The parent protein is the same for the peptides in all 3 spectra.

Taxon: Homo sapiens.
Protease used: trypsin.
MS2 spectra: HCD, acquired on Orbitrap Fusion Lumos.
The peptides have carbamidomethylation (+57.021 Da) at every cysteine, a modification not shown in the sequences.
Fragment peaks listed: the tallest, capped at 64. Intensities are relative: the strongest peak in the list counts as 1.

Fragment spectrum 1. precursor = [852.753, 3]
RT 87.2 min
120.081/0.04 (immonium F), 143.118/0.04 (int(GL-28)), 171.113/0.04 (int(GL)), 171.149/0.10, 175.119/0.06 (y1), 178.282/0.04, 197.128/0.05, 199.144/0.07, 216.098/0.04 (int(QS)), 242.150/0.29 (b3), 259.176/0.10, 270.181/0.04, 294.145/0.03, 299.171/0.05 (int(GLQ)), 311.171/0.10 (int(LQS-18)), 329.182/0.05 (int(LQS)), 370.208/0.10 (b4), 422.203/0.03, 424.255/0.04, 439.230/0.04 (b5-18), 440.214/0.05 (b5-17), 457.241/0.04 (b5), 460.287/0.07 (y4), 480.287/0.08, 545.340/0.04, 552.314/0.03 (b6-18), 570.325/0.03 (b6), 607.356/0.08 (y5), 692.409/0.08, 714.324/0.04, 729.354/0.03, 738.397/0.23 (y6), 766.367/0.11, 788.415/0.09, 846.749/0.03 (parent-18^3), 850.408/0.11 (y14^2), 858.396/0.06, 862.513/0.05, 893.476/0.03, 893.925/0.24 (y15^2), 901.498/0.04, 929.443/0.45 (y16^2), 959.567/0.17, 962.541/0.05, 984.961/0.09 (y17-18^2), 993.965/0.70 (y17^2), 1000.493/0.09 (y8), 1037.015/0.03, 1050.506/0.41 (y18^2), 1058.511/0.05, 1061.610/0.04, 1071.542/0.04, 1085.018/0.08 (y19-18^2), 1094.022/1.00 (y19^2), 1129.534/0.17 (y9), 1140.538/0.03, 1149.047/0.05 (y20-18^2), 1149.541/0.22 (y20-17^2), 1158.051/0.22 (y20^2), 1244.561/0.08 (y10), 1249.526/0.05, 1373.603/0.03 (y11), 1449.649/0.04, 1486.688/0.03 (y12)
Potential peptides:
1) AGLQSLEASGRLEDEFDMFALTR (confidence 99%)

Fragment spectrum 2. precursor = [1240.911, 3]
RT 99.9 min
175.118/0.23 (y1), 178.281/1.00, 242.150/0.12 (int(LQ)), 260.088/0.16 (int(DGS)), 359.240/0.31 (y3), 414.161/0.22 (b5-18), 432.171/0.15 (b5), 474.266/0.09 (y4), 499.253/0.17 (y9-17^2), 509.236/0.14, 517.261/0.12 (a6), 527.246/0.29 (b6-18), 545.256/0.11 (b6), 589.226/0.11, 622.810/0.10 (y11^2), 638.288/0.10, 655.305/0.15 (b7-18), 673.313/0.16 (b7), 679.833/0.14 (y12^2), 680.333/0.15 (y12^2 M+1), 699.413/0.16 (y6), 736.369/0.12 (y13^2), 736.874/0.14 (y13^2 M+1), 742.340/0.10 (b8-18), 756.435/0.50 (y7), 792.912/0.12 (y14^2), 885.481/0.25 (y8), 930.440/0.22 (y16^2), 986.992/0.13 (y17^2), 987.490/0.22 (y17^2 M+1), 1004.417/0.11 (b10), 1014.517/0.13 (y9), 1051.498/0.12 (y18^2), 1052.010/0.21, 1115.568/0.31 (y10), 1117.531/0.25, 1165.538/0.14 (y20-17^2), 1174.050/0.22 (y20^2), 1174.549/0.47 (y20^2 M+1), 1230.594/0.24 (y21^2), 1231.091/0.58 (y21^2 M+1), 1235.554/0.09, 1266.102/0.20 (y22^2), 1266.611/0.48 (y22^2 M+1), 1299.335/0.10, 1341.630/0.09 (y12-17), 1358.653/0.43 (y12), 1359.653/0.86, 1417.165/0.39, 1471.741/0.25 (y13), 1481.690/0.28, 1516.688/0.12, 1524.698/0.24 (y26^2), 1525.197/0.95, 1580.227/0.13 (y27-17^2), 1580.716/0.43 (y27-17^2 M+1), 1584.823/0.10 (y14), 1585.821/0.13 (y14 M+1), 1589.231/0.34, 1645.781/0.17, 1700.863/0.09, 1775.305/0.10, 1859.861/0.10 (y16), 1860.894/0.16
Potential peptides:
1) ATDGSLQSEDWALNMEICDIINETEEGPKDALR (confidence 99%)

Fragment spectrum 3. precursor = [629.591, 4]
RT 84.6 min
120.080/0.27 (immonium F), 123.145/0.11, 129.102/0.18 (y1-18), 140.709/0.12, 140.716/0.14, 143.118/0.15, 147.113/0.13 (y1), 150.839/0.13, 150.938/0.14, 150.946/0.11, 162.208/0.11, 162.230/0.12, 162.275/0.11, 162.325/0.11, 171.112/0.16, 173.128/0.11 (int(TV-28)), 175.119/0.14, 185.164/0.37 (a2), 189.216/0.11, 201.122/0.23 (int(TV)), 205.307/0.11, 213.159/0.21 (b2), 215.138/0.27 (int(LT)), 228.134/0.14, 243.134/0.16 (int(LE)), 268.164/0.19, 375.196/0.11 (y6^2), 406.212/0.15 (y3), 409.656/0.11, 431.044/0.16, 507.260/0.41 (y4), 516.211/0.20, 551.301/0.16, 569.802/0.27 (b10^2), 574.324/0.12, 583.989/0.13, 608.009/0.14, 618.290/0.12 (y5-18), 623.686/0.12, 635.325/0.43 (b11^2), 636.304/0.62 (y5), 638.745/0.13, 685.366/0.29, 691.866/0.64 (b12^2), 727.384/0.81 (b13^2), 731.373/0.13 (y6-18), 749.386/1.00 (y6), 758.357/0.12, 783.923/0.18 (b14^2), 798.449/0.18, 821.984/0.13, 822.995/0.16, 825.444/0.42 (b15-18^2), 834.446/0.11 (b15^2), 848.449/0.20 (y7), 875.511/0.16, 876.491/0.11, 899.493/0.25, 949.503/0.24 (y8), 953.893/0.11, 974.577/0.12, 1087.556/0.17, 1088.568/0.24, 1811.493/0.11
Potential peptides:
1) IVGNKNFHEVMLALTVLETCVK (confidence 99%)

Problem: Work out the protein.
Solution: Target of Myb1 membrane trafficking protein (TOM1, O60784).

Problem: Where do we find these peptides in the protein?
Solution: ATDGSLQSEDWALNMEICDIINETEEGPKDALR (20-52), IVGNKNFHEVMLALTVLETCVK (58-79), AGLQSLEASGRLEDEFDMFALTR (351-373).

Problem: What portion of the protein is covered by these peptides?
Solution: 78 of the 492 residues, or 16%.